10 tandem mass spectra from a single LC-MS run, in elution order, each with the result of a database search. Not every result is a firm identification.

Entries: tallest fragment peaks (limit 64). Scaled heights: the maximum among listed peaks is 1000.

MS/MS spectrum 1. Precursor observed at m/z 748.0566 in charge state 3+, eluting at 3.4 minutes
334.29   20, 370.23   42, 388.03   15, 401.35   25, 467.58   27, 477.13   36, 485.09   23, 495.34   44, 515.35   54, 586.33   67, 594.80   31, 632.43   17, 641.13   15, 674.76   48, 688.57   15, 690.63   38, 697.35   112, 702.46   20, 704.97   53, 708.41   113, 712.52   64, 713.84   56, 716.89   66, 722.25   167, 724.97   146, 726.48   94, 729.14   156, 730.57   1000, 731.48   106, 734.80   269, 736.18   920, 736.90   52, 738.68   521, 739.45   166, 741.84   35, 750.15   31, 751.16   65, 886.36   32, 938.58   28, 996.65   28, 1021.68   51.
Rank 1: no confident match

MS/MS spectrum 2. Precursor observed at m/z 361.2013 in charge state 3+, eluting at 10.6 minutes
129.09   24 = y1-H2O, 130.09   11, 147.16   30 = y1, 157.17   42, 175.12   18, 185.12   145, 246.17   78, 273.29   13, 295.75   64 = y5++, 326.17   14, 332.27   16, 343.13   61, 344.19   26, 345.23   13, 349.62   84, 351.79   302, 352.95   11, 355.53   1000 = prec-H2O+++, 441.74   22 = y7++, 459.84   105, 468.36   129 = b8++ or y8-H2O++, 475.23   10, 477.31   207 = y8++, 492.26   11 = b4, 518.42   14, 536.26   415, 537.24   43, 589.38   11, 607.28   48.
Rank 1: KAYESIKDK
ID confidence: moderate, 75%

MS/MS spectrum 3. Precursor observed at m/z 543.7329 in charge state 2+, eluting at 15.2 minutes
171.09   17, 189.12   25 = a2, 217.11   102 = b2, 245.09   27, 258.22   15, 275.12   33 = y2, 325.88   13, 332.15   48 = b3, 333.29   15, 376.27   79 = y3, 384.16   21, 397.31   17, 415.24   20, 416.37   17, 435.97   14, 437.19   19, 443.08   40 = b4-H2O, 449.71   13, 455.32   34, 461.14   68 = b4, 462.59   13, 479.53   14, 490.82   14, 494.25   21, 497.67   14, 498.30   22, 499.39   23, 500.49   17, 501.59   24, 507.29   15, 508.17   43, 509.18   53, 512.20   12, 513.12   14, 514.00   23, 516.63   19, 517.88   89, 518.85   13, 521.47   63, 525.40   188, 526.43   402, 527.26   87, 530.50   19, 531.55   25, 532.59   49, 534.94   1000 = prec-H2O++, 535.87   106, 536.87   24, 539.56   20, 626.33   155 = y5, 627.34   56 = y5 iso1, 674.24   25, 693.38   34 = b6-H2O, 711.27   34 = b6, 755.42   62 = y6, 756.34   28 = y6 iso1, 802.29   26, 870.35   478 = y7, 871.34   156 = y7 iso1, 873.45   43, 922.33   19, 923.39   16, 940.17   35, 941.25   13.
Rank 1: TDDESYTQK
ID confidence: very strong, 99%
Calculated mass: 1085.4513 Da
Cleavages seen: 5 of 8
Stretches of unproven order: T1-D2, S5-Y6, Q8-K9

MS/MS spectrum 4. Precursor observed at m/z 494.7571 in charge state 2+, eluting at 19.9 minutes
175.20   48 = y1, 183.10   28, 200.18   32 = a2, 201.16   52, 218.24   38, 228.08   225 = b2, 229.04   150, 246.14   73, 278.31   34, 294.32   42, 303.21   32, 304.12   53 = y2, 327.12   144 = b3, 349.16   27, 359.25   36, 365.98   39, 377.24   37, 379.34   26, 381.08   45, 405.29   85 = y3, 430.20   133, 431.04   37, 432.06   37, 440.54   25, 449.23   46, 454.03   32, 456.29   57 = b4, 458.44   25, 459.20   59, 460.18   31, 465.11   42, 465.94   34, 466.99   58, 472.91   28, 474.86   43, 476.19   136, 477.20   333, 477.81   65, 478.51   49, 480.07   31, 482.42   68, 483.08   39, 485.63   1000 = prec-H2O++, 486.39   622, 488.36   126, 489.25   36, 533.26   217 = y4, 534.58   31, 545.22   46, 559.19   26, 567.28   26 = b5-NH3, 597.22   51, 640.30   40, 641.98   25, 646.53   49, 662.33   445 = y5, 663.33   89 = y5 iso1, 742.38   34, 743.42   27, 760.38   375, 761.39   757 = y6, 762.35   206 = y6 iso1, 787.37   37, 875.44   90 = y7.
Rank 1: INVEQTER
ID confidence: very strong, 98%
Calculated mass: 987.4985 Da
Cleavages seen: 7 of 7
Stretches of unproven order: none

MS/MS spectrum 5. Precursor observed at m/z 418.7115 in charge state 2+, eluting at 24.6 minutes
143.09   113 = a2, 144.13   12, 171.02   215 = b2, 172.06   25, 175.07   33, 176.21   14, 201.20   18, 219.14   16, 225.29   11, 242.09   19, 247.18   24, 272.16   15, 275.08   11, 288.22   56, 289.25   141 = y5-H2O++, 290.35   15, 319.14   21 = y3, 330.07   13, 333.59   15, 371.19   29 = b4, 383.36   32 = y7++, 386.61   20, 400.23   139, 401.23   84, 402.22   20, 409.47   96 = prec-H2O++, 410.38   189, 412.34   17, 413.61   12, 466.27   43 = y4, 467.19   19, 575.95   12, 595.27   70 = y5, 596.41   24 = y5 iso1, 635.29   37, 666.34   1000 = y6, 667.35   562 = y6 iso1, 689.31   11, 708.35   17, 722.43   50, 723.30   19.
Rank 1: AVAEFGDK
ID confidence: strong, 90%
Calculated mass: 835.4076 Da
Cleavages seen: 5 of 7
Stretches of unproven order: G6-K8

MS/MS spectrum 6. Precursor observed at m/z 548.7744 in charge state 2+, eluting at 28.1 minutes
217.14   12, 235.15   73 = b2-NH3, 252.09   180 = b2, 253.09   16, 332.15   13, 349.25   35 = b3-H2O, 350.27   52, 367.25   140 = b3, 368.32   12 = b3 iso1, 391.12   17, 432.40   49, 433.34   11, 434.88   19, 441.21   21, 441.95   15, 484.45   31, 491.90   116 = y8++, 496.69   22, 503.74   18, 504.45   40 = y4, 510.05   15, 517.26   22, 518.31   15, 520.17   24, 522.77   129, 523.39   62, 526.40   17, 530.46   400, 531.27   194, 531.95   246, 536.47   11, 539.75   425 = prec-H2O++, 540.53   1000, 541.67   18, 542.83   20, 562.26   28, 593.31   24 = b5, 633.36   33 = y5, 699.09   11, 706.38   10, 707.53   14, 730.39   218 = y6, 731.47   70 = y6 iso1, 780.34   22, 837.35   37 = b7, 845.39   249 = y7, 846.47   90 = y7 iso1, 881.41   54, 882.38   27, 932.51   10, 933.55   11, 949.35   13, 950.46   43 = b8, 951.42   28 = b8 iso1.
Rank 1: NHDPEIMIK
ID confidence: very strong, 98%
Calculated mass: 1095.5383 Da
Cleavages seen: 7 of 8
Stretches of unproven order: I6-M7

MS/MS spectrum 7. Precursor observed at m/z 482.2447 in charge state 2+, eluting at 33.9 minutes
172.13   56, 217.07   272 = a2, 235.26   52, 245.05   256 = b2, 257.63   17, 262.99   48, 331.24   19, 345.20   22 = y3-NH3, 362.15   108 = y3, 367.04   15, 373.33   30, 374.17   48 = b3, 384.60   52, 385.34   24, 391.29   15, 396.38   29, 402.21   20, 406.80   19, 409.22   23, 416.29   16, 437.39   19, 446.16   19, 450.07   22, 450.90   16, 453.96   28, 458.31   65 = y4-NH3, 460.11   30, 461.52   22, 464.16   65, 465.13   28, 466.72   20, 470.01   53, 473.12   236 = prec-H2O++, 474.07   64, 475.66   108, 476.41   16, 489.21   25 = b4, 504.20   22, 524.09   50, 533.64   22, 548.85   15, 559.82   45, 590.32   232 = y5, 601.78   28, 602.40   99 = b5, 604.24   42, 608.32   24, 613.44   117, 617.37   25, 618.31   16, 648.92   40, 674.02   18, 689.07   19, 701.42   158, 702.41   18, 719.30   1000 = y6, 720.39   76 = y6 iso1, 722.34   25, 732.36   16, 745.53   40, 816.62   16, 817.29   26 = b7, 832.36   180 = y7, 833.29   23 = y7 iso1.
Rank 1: MLEDISQK
ID confidence: very strong, 98%
Calculated mass: 962.4743 Da
Cleavages seen: 6 of 7
Stretches of unproven order: S6-Q7

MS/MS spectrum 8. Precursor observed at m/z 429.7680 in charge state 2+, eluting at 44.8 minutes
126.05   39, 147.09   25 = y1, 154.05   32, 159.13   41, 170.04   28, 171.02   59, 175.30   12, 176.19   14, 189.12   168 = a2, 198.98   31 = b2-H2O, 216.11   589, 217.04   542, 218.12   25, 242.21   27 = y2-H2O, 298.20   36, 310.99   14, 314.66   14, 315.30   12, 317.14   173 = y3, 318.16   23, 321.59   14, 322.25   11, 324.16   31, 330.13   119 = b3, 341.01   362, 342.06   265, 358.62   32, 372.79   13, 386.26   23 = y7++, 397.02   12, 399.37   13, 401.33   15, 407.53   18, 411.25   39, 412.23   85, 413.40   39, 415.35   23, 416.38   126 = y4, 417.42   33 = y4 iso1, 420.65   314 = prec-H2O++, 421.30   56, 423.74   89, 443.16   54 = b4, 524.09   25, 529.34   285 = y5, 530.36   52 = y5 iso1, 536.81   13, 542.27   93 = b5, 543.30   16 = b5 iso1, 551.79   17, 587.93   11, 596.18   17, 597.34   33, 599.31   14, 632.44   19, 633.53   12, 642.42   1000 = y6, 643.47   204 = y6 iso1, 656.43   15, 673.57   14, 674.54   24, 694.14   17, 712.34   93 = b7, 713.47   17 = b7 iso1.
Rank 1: SEILVGLK
ID confidence: very strong, 98%
Calculated mass: 857.5222 Da
Cleavages seen: 6 of 7
Stretches of unproven order: G6-L7

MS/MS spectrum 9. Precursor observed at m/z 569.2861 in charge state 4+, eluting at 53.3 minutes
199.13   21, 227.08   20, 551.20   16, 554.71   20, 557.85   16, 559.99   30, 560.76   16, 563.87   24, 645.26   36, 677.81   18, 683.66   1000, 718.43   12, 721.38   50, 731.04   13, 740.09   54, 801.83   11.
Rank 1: no peptide assigned

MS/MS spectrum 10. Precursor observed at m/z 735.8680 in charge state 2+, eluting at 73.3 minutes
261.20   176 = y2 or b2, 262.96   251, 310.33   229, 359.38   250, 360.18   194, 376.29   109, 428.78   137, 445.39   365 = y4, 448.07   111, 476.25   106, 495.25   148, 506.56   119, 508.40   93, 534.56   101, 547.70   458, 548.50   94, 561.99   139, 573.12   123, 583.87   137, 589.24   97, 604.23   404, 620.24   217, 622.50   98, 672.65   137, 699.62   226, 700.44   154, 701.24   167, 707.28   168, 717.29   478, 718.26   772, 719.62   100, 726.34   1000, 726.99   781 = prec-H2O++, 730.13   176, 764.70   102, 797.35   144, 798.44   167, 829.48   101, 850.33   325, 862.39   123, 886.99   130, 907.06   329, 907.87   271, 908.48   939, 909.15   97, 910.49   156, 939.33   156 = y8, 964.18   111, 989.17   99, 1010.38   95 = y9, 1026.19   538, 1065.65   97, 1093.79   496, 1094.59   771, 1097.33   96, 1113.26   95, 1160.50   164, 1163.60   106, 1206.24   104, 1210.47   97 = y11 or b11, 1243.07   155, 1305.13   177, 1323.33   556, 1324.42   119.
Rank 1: LFEAAMSYLSPNK
ID confidence: very weak, 35%

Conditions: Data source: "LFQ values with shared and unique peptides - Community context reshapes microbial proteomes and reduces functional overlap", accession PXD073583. Sample details: medium: YCFA medium. Peptides were generated by digestion with trypsin. Which fragmentation method? CID. Fragment m/z values are accurate only to about 0.5.